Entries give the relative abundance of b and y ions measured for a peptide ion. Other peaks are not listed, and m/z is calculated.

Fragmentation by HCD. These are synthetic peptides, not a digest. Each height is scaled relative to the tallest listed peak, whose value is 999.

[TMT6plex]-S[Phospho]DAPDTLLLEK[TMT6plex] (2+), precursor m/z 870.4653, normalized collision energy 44
376.276,999 y1+
397.169,160 b1+
505.318,589 y2+
512.195,450 b2+
583.233,170 b3+
618.402,460 y3+
731.486,280 y4+
795.312,40 b5+
844.570,70 y5+
945.618,150 y6+
1060.645,40 y7+
1157.698,140 y8+
1228.735,70 y9+

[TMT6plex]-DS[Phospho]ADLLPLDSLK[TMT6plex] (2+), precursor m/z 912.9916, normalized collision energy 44
345.197,729 b1+
376.276,999 y1+
489.360,240 y2+
576.392,729 y3+
691.419,200 y4+
698.260,240 b4+
901.556,529 y6+

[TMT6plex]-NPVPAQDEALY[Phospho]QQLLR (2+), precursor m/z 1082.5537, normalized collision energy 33
175.119,150 y1+
288.203,40 y2+
344.213,849 b1+
401.287,30 y3+
441.266,250 b2+
529.346,30 y4+
540.334,999 b3+
637.387,20 b4+
657.404,30 y5+
708.424,50 b5+
812.890,170 y13++
836.483,40 b6+
900.434,40 y6+
910.951,40 y15++
951.510,140 b7+
1013.518,50 y7+
1080.552,50 b8+
1084.555,100 y8+
1151.589,30 b9+
1213.598,120 y9+
1264.673,30 b10+
1328.625,50 y10+
1507.703,10 b11+
1624.773,440 y13+
1820.894,130 y15+
1989.988,10 b15+

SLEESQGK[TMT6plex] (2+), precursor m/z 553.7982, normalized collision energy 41
201.123,529 b2+
330.166,90 b3+
376.276,240 y1+
433.297,999 y2+
561.356,260 y3+
648.388,609 y4+
777.430,160 y5+

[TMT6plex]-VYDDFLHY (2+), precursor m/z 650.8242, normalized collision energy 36
319.140,360 y2+
329.239,100 b1+
432.224,20 y3+
492.302,40 b2+
560.287,20 b7++
579.293,10 y4+
607.329,160 b3+
722.356,999 b4+
869.424,759 b5+
982.508,370 b6+

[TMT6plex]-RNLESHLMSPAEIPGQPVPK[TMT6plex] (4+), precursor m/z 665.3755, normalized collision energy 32
237.168,87 y2++
376.276,87 y1+
473.328,999 y2+
476.295,130 y7++
532.279,130 b12+++
605.832,87 b8++
649.348,174 b9++
669.450,434 y4+
733.393,87 b11++
797.914,869 b12++
854.456,478 b13++
995.523,87 b16++

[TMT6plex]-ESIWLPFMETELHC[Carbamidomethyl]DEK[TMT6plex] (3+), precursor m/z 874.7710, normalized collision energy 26
359.213,70 b1+
376.276,140 y1+
390.692,10 y4++
446.245,50 b2+
459.221,649 y5++
505.318,230 y2+
515.763,270 y6++
559.329,140 b3+
580.284,80 y7++
620.345,230 y3+
630.808,220 y8++
695.330,60 y9++
745.408,250 b4+
760.850,90 y10++
780.376,689 y4+
858.492,999 b5+
882.910,500 y12++
917.435,639 y5+
921.969,360 b13++
939.452,110 y13++
955.545,20 b6+
1001.984,150 b14++
1030.519,170 y6+
1032.492,120 y14++
1059.497,220 b15++
1089.034,30 y15++
1102.613,130 b7+
1124.019,110 b16++
1132.550,60 y16++
1159.562,80 y7+
1260.609,70 y8+
1362.697,80 b9+
1389.652,50 y9+
1463.744,20 b10+
1520.692,30 y10+
1592.787,100 b11+
1705.871,120 b12+
1764.813,30 y12+

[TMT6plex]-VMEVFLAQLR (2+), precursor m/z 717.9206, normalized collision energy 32
175.119,579 y1+
288.203,70 y2+
329.239,809 b1+
416.262,60 y3+
460.279,300 b2+
487.299,120 y4+
589.322,430 b3+
600.383,100 y5+
688.390,450 b4+
747.451,250 y6+
835.459,599 b5+
846.520,360 y7+
948.543,400 b6+
975.562,300 y8+
1019.580,400 b7+
1106.603,999 y9+
1147.638,290 b8+
1260.722,160 b9+

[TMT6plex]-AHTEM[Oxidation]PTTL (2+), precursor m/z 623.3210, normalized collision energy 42
132.102,90 y1+
233.150,190 y2+
301.207,240 b1+
334.682,649 b4++
408.200,779 b5++
431.250,60 y4+
438.266,689 b2+
539.314,290 b3+
668.357,999 b4+
815.392,220 b5+

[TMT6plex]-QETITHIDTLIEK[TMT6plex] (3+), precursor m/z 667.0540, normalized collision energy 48
358.229,400 b1+
376.276,559 y1+
470.258,110 b6++
487.271,609 b2+
505.318,440 y2+
526.801,20 b7++
584.314,80 b8++
588.319,999 b3+
618.402,230 y3+
701.403,500 b4+
731.486,50 y4+
802.451,430 b5+
832.534,40 y5+
939.510,20 b6+
947.561,50 y6+

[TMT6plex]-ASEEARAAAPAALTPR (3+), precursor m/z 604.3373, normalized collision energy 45
175.119,587 y1+
272.172,566 y2+
301.207,330 b1+
363.219,82 y7++
373.219,103 y3+
388.239,247 b2+
437.235,237 b6++
472.754,62 b7++
486.303,103 y4+
508.272,155 b8++
517.282,711 b3+
543.791,525 b9++
547.825,21 y11++
557.341,216 y5+
583.344,237 y12++
592.317,278 b10++
627.836,927 b11++
646.325,999 b4+
647.865,62 y13++
663.354,639 b12++
712.386,21 y14++
717.362,299 b5+
719.896,82 b13++
725.430,762 y7+
755.902,41 y15++
796.468,278 y8+
818.946,41 b15++
867.505,299 y9+
873.463,10 b6+
938.542,402 y10+
944.500,10 b7+
1015.537,31 b8+
1086.574,51 b9+
1254.664,103 b11+
1325.701,51 b12+

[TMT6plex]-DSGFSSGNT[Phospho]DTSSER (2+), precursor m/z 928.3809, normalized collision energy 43
175.119,669 y1+
304.162,90 y2+
345.197,619 b1+
391.194,100 y3+
432.229,230 b2+
478.226,130 y4+
489.251,340 b3+
579.273,999 y5+
636.319,410 b4+
694.300,140 y6+
723.351,250 b5+
810.383,160 b6+
867.405,140 b7+
981.448,210 b8+